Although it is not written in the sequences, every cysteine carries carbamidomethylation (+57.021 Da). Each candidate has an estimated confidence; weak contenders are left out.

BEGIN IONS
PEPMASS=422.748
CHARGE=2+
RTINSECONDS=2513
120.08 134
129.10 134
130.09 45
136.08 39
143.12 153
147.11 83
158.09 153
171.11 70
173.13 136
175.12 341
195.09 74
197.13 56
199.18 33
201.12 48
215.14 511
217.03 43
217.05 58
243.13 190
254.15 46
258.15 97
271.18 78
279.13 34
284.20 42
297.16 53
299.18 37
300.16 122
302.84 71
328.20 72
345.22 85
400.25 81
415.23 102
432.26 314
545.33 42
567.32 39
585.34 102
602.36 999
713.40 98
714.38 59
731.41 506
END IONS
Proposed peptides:
* IEGISGLR (prob. 0.99)
PTMs: none | Formula: C36H65N11O12 | Cleavages seen: 6 of 7 | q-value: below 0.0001 | Protein match: DNA gyrase subunit A (gyrA, B4EZ29) | Species: Proteus mirabilis | Precursor neutral mass: 843.481 Da | Stretches of unproven order: G6-L7
Fragment ions:
- y1, 175.12
- y3, 345.22
- y4, 432.26
- y6, 602.36
- y7, 731.41
- b2, 243.13
- b3, 300.16
- y1-17, 158.09
- y2-17, 271.18
- y3-17, 328.20
- y4-17, 415.23
- y6-17, 585.34
- y7-18, 713.40
- y7-17, 714.38
- a2, 215.14
- GI-28 internal, 143.12
- GI internal, 171.11
- IS-28 internal, 173.13
- IS internal, 201.12
- GIS internal, 258.15

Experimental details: The study covers Candida albicans and Proteus mirabilis HI4320. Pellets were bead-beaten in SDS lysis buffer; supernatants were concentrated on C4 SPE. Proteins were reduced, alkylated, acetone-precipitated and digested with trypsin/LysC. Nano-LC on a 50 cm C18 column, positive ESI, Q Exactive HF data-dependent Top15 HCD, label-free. Proteolysis: trypsin. Instrument used: Q Exactive HF.